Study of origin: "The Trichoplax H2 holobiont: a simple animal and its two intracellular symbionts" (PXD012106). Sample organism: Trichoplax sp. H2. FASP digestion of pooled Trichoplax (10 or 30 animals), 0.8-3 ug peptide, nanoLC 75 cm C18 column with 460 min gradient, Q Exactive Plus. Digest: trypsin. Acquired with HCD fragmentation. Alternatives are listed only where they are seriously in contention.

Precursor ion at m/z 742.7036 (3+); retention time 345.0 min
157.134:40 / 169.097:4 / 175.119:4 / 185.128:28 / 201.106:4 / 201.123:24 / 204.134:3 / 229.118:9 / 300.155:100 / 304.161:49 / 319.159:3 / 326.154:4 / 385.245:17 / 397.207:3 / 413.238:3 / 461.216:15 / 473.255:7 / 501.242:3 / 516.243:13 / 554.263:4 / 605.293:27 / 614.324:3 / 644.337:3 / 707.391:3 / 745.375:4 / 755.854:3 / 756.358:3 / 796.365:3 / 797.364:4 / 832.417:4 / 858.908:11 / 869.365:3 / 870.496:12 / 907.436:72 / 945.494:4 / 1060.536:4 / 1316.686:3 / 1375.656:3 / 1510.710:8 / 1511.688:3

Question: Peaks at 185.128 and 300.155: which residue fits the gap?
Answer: A gap of 115.027 fits aspartate (D), residue mass 115.027.

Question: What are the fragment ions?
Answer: [(175.119, "y1 +R"), (304.161, "y2 +E"), (516.243, "y4 +PD"), (644.337, "y5 +K"), (745.375, "y6 +T"), (832.417, "y7 +S"), (945.494, "y8 +I"), (473.255, "y8 2+"), (1060.536, "y9 +D"), (858.908, "y15 2+"), (907.436, "y16 2+ +P"), (185.128, "b2 +AL"), (300.155, "b3 +D"), (413.238, "b4 +I"), (157.134, "a2"), (385.245, "a4"), (201.123, "internal IS"), (229.118, "internal LD"), (326.154, "internal PPM"), (554.263, "internal PPMLD")]

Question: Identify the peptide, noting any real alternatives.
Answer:
1. ALDIPPMLDAEDISTKPDER | firm, 99%

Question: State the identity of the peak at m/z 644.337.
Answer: Identity of m/z 644.337: y5 - the last 5 residues (KPDER), charge 1+.

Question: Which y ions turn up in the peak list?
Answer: y1, y2, y4, y5, y6, y7, y8, y9, y15 and y16.